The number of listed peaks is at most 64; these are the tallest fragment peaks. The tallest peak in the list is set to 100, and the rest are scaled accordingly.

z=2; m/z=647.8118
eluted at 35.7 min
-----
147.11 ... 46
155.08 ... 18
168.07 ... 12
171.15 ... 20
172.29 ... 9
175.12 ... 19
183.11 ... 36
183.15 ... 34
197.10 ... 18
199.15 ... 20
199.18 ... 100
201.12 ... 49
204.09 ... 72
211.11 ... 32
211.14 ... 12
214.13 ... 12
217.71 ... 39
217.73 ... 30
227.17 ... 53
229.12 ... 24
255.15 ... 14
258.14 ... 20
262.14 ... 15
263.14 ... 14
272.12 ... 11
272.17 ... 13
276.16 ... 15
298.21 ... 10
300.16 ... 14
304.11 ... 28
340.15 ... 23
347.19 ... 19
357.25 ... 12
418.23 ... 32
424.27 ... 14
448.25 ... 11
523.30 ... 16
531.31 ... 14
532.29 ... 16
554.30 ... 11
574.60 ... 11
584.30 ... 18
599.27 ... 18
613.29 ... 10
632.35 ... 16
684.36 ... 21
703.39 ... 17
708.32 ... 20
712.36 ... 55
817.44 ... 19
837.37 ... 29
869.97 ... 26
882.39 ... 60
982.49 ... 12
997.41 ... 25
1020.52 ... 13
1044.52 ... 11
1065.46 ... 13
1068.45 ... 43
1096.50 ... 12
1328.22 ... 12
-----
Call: LLADPADYDSSK
Conf.: 90%
Modifications: none
Formula: C56H87N13O22
Calculated mass: 1293.6089 Da
Precursor mass error: +0.1 ppm
Intensity explained: 26%
Bond coverage: 5 of 11
Taxon: Bos taurus
Observed mass: 1293.609 Da
Residues the ladder does not order: P5-D7, Y8-S11
Annotation: 147.11 -> y(1) | 599.27 -> y(5) | 882.39 -> y(8) | 997.41 -> y(9) | 1068.45 -> y(10) | 227.17 -> b(2) | 298.21 -> b(3) | 199.18 -> a(2) | 300.16 -> LAD internal

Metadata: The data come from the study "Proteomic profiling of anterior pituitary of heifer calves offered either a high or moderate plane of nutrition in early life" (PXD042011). The biological material was derived from Bos taurus. Sample details: material: anterior pituitary; time: 21 weeks of age. Protein digestion was performed with trypsin. MS/MS on Q Exactive HF, fragmentation by HCD.